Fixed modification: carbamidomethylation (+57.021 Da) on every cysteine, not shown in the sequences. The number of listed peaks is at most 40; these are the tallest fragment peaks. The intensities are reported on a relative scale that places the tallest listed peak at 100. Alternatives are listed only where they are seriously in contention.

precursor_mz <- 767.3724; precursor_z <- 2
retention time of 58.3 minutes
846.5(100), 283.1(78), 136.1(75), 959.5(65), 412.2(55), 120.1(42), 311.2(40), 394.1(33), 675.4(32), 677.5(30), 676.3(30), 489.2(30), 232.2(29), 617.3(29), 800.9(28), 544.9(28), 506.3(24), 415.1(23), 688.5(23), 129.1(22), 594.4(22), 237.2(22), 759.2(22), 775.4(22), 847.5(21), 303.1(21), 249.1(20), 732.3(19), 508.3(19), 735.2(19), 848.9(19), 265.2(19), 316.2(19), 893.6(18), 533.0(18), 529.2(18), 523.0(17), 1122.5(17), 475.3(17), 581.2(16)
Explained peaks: 232.2 = y2+ +GR, 303.1 = y3+ +A, 489.2 = y5+ +SV, 617.3 = y6+ +Q, 732.3 = y7+ +D, 846.5 = y8+ +N, 959.5 = y9+ +L, 1122.5 = y10+ +Y, 311.2 = b2+ +YF, 412.2 = b3+ +T, 688.5 = b5+ +YL, 394.1 = b3-H2O+, 283.1 = a2+, 120.1 = imm. F, 847.5 = y8+ isotope
Proposed sequence: YFTYLNDQSVAGR
Match probability: 0.99
Next best: none found
Modifications: none
Theoretical neutral mass: 1532.7260 Da
Precursor mass error: +2.8 ppm
Explained intensity: 50%
Bonds covered: 9 of 12
Precursor neutral mass: 1532.730 Da

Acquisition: The study covers Rhizobium sp. Leaf68 and Sphingomonas sp. Leaf257. Enzymatic digestion was performed using trypsin. MS2 spectra: HCD, acquired on Orbitrap Fusion. Fragment tolerance: 0.5 m/z.